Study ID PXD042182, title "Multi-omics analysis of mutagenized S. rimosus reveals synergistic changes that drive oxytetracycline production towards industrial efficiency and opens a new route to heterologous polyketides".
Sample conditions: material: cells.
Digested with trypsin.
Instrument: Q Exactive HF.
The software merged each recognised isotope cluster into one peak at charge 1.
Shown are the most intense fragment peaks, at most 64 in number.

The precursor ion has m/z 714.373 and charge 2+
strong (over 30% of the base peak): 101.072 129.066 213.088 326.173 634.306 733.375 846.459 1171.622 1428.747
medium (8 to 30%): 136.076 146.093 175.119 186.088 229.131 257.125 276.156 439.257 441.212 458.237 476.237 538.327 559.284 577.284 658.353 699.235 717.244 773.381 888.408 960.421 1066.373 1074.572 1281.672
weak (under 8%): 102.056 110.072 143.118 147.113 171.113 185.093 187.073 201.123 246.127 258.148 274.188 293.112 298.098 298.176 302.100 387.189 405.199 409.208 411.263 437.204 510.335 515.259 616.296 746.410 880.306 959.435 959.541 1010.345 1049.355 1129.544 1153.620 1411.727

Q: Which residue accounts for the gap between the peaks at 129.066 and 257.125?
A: A difference of 128.059 is observed; it matches glutamine (Q), residue mass 128.059.

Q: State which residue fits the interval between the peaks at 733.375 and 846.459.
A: The gap is 113.084, which matches leucine or isoleucine (L/I), residue mass 113.084.

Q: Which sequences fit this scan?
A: {"AGQPDILVGTAEEK": "very strong, 99%"}

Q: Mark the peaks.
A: 147.113 [y1]; 276.156 [y2]; 405.199 [y3]; 476.237 [y4]; 577.284 [y5]; 634.306 [y6]; 733.375 [y7]; 846.459 [y8]; 959.541 [y9]; 1074.572 [y10]; 1171.622 [y11]; 129.066 [b2]; 257.125 [b3]; 258.148 [y2-H2O]; 387.189 [y3-H2O]; 616.296 [y6-H2O]; 1153.620 [y11-H2O]; 1281.672 [y12-H2O]; 101.072 [a2]; 229.131 [a3]; 185.093 [internal PD-CO]; 186.088 [internal GQ]; 213.088 [internal PD]; 326.173 [internal PDI]; 439.257 [internal PDIL]; 538.327 [internal PDILV]; 102.056 [Imm-E]

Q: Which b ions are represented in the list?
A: b2 and b3.